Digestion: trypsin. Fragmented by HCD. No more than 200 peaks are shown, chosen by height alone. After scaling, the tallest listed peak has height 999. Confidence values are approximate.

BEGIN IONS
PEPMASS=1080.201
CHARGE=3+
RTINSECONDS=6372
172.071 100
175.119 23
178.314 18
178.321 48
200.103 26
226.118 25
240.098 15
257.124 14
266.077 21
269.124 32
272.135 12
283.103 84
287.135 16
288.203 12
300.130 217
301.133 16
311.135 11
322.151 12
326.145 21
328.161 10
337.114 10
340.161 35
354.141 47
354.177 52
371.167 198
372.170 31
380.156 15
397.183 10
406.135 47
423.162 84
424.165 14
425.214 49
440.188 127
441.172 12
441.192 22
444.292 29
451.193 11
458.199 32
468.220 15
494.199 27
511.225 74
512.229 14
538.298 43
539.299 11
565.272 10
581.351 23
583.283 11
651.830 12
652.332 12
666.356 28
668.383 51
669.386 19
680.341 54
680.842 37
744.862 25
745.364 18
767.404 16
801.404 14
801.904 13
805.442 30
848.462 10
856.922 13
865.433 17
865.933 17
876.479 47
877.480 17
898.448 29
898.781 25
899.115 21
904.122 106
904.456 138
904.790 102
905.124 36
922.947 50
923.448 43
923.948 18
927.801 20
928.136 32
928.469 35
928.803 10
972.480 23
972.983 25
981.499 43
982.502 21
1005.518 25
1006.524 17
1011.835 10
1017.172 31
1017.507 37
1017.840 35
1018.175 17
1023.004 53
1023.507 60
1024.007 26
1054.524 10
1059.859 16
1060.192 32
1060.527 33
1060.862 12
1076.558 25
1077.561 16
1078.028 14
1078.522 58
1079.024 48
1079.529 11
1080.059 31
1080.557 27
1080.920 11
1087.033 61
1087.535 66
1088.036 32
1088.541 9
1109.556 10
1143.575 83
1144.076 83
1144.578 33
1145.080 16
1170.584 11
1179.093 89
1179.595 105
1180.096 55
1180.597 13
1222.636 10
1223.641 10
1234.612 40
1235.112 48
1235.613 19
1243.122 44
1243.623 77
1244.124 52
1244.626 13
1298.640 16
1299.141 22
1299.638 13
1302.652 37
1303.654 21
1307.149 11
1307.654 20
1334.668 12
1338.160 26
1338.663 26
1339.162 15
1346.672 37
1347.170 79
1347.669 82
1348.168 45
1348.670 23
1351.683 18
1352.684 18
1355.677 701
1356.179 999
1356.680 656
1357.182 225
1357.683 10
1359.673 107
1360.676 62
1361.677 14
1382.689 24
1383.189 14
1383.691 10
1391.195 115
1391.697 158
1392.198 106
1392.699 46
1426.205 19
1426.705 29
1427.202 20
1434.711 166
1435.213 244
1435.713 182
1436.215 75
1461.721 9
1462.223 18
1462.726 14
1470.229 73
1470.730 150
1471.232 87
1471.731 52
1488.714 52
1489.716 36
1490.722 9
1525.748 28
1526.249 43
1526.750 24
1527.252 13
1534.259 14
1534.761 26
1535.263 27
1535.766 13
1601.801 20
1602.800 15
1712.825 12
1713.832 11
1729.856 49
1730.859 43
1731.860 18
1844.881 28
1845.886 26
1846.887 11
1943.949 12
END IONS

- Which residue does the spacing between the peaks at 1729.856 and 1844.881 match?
  That is a gap of 115.025, so it matches aspartate (D) (residue mass 115.027).

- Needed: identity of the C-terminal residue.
  R (arginine).

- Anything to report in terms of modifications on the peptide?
  Yes, it bears carbamylation on the N-terminus.

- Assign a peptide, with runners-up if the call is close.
  [Carbamyl]-QQASAPQQAIQTVDQLEGPEAEAHSHGVLR (90%)

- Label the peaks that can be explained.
  b1 at 172.07 | y1 at 175.12 | internal QA at 200.10 | internal PQ at 226.12 | internal QQ at 257.12 | internal QAS-H2O at 269.12 | a2 at 272.14 | b2-NH3 at 283.10 | internal QAS at 287.14 | y2 at 288.20 | b2 at 300.13 | b2 M+1 at 301.13 | internal QQA at 328.16 | b3-NH3 at 354.14 | internal PQQ at 354.18 | b3 at 371.17 | b3 M+1 at 372.17 | internal APQQ at 425.21 | b4-H2O at 440.19 | b4-NH3 at 441.17 | b4-H2O M+1 at 441.19 | y4 at 444.29 | b4 at 458.20 | b5-H2O at 511.23 | b5-H2O M+1 at 512.23 | internal PQQAI at 538.30 | internal PQQAI M+1 at 539.30 | y5 at 581.35 | y12^2+ at 651.83 | y12^2+ M+1 at 652.33 | internal PQQAIQ at 666.36 | y6 at 668.38 | y6 M+1 at 669.39 | y13^2+ at 680.34 | y13^2+ M+1 at 680.84 | y14^2+ at 744.86 | y14^2+ M+1 at 745.36 | y15^2+ at 801.40 | y15^2+ M+1 at 801.90 | y7 at 805.44 | y16-NH3^2+ at 856.92 | y16^2+ at 865.43 | y16^2+ M+1 at 865.93 | y8 at 876.48 | y8 M+1 at 877.48 | y17^2+ at 922.95 | y17^2+ M+1 at 923.45 | y17^2+ M+2 at 923.95 | y18^2+ at 972.48 | y18^2+ M+1 at 972.98 | y9 at 1005.52 | y9 M+1 at 1006.52 | y19^2+ at 1023.00 | y19^2+ M+1 at 1023.51 | y19^2+ M+2 at 1024.01 | y10 at 1076.56 | y10 M+1 at 1077.56 | y20-H2O^2+ at 1078.03 | y20-NH3^2+ at 1078.52 | y20-NH3^2+ M+1 at 1079.02 | y20-NH3^2+ M+2 at 1079.53 | y20^2+ at 1087.03 | y20^2+ M+1 at 1087.54 | y20^2+ M+2 at 1088.04 | y20^2+ M+3 at 1088.54 | y21^2+ at 1143.58 | y21^2+ M+1 at 1144.08 | y21^2+ M+2 at 1144.58 | y21^2+ M+3 at 1145.08 | y22-NH3^2+ at 1170.58 | y22^2+ at 1179.09 | y22^2+ M+1 at 1179.60 | y22^2+ M+2 at 1180.10 | y22^2+ M+3 at 1180.60 | y23-NH3^2+ at 1234.61 | y23-NH3^2+ M+1 at 1235.11 | y23-NH3^2+ M+2 at 1235.61 | y23^2+ at 1243.12 | y23^2+ M+1 at 1243.62 | y23^2+ M+2 at 1244.12 | y23^2+ M+3 at 1244.63 | y24-NH3^2+ at 1298.64 | y24-NH3^2+ M+1 at 1299.14 | y24-NH3^2+ M+2 at 1299.64 | y12 at 1302.65 | y12 M+1 at 1303.65 | y24^2+ at 1307.15 | y24^2+ M+1 at 1307.65 | y25-H2O^2+ at 1346.67 | y25-NH3^2+ at 1347.17 | y25-NH3^2+ M+1 at 1347.67 | y25-NH3^2+ M+2 at 1348.17 | y25-NH3^2+ M+3 at 1348.67 | y25^2+ at 1355.68 | y25^2+ M+1 at 1356.18 | y25^2+ M+2 at 1356.68 | y25^2+ M+3 at 1357.18 | y13 at 1359.67 | y13 M+1 at 1360.68 | y13 M+2 at 1361.68 | y26-NH3^2+ at 1382.69 | y26-NH3^2+ M+1 at 1383.19 | y26-NH3^2+ M+2 at 1383.69 | y26^2+ at 1391.20 | y26^2+ M+1 at 1391.70 | y26^2+ M+2 at 1392.20 | y26^2+ M+3 at 1392.70 | y27-NH3^2+ at 1426.21 | y27-NH3^2+ M+1 at 1426.71 | y27-NH3^2+ M+2 at 1427.20 | y27^2+ at 1434.71 | y27^2+ M+1 at 1435.21 | y27^2+ M+2 at 1435.71 | y27^2+ M+3 at 1436.22 | y28-NH3^2+ at 1461.72 | y28-NH3^2+ M+1 at 1462.22 | y28-NH3^2+ M+2 at 1462.73 | y28^2+ at 1470.23 | y28^2+ M+1 at 1470.73 | y28^2+ M+2 at 1471.23 | y28^2+ M+3 at 1471.73 | y14 at 1488.71 | y14 M+1 at 1489.72 | y14 M+2 at 1490.72 | y29-NH3^2+ at 1525.75 | y29-NH3^2+ M+1 at 1526.25 | y29-NH3^2+ M+2 at 1526.75 | y29-NH3^2+ M+3 at 1527.25 | y29^2+ at 1534.26 | y29^2+ M+1 at 1534.76 | y29^2+ M+2 at 1535.26 | y29^2+ M+3 at 1535.77 | y15 at 1601.80 | y15 M+1 at 1602.80 | y16-NH3 at 1712.83 | y16-NH3 M+1 at 1713.83 | y16 at 1729.86 | y16 M+1 at 1730.86 | y16 M+2 at 1731.86 | y17 at 1844.88 | y17 M+1 at 1845.89 | y17 M+2 at 1846.89 | y18 at 1943.95

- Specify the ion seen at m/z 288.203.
  Ion: y2. m/z: 288.203. Corresponds to the last 2 residues (LR), charge 1+.

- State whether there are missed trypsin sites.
  Zero.

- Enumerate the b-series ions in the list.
  b1, b2, b3 and b4.